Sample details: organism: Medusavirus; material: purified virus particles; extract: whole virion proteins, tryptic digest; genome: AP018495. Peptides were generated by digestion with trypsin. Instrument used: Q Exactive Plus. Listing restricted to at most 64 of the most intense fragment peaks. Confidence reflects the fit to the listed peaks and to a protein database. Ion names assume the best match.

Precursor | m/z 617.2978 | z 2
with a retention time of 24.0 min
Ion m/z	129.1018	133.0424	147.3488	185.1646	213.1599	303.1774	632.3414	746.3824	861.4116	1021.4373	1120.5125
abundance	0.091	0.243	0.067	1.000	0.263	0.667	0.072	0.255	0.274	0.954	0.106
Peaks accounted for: 133.0424 (imm. C(cam)), 185.1646 (a2), 213.1599 (b2), 303.1774 (y2), 632.3414 (y5), 746.3824 (y6), 861.4116 (y7), 1021.4373 (y8), 1120.5125 (y9)
ID: IVC(+57.02)DNTLDQR (0.99)
Mods: carbamidomethylation on C3 | Chemical formula: C49H84N16O19S | Matched intensity: 96% | Bonds covered: 6 of 9 | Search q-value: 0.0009